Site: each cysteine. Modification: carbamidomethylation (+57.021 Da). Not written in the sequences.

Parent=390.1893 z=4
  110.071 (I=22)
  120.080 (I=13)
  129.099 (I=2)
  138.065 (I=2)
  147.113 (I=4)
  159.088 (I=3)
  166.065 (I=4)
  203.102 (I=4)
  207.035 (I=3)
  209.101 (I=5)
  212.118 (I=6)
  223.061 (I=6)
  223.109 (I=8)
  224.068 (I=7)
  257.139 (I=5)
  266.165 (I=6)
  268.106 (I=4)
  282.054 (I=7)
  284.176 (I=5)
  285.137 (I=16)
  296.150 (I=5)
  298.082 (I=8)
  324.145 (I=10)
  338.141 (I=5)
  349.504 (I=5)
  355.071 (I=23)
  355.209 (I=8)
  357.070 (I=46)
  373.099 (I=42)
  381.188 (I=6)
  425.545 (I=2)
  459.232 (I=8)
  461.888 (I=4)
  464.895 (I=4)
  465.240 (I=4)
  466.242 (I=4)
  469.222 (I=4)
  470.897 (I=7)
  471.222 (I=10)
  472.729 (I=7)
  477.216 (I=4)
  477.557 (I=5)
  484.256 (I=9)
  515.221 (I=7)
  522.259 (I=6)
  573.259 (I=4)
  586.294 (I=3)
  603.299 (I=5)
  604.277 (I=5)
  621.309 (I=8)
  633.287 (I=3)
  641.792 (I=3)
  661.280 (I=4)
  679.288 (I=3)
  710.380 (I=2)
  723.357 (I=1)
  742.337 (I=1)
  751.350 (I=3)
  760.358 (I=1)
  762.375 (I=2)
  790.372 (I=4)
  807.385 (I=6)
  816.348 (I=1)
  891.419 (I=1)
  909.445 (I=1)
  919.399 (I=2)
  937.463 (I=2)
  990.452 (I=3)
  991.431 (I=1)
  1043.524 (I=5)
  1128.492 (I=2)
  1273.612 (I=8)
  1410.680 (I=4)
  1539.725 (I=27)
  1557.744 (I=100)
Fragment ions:
- 147.113: y1 +K
- 284.176: y2 +H
- 355.209: y3 +A
- 484.256: y4 +E
- 621.309: y5 +H
- 807.385: y6 +W
- 472.729: y7^2 +H
- 1043.524: y8 +V
- 522.259: y8^2
- 1273.612: y10 +TE
- 1410.680: y11 +H
- 470.897: y11^3
- 285.137: b2 +FH
- 515.221: b4 +TE
- 751.350: b6 +VH
- 469.222: b7^2 +W
- 471.222: b11^3
- 466.242: y4-H2O
- 603.299: y5-H2O
- 604.277: y5-NH3
- 790.372: y6-NH3
- 257.139: a2
- 723.357: a6
- 1557.744: p
- 110.071: immonium H
- 120.080: immonium F
Ranked matches:
1) FHTEVHWHEAHK - 0.99
PTMs: none
Elemental formula: C72H96N22O18
Monoisotopic mass: 1556.7273 Da
Backbone bonds with an ion: 10 of 11
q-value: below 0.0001

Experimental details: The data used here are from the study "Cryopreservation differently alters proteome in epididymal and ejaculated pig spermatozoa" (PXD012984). Material from Sus scrofa domesticus was analysed. Experimental condition: material: spermatozoa. Peptides were generated by digestion with trypsin. Spectra from TripleTOF 5600.